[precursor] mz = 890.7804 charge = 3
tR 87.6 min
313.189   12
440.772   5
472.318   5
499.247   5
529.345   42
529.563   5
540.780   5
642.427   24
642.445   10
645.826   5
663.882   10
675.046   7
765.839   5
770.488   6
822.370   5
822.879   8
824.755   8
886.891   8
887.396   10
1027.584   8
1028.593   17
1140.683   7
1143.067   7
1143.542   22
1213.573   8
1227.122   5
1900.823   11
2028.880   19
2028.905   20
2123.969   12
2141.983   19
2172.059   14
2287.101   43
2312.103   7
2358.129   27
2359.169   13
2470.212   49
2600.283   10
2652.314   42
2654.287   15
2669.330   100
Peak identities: y4 = 472.32 | y5 +G = 529.35 | y6 +L = 642.43 | y7 +Q = 770.49 | y9 +EQ = 1027.58 | y10 +L = 1140.68 | y11++ +W = 663.88 | y18 = 2172.06 | y19 +D = 2287.10 | y20 +A = 2358.13 | b3 +AQL = 313.19 | b5 +AD = 499.25 | b13++ = 765.84 | b14++ +L = 822.37 | b15++ +E = 886.89 | b16 +Q = 1900.82 | b17 +Q = 2028.91 | b18 +L = 2141.98 | b20 +GL = 2312.10 | y21-H2O++ = 1227.12 | b18-H2O = 2123.97 | b14++ 13C = 822.88 | b15++ 13C = 887.40
ID: AQLADTEEDHAYWLEQQLGLIAR (confident, 99%)
Elemental formula: C118H180N32O39
Monoisotopic mass: 2669.3085 Da
Matched intensity: 48%
Bond coverage: 12 of 22
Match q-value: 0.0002
Precursor neutral mass: 2669.319 Da
Order not fixed by the main ion series: A1-L3, T6-Y12, I21-R23

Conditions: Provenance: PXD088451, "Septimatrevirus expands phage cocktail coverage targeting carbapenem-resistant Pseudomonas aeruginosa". Enzymatic digestion was performed using trypsin. The instrument used was timsTOF HT.